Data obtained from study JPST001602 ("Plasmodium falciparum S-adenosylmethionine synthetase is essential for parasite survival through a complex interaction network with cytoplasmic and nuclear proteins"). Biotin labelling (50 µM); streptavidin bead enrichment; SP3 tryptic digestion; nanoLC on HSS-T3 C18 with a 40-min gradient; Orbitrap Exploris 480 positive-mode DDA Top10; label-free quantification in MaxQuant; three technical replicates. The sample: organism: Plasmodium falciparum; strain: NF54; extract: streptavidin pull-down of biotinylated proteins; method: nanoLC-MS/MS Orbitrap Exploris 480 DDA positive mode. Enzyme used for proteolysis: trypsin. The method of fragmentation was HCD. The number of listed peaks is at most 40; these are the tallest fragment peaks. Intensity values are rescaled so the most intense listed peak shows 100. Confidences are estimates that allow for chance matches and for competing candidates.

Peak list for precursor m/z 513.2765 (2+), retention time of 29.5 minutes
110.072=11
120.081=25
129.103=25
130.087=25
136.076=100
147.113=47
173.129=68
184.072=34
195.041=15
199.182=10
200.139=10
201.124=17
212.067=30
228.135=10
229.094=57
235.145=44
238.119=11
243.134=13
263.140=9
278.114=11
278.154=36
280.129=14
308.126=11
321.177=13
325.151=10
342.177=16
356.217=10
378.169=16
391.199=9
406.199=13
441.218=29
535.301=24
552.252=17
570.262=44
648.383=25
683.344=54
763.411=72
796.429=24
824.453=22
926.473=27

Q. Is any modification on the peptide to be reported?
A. None.

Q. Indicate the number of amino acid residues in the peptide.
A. Number of residues: 8.

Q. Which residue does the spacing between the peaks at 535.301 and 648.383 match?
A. For a gap of 113.082, the match is leucine or isoleucine (L/I), with residue mass 113.084.

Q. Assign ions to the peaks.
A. [(120.081, "immonium F"), (136.076, "immonium Y"), (235.145, "a2"), (263.140, "b2"), (378.169, "b3"), (535.301, "y4"), (648.383, "y5"), (763.411, "y6"), (926.473, "y7")]

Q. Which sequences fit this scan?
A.
1) VYDLFVNR 0.99
Apparently also in the isolation window: NNIIEYMK/2 at m/z 512.76, with y1 147.113, b2 229.094, y2 278.154, b3 342.177, y3 441.218, y4 570.262, y5 683.344, y6 796.429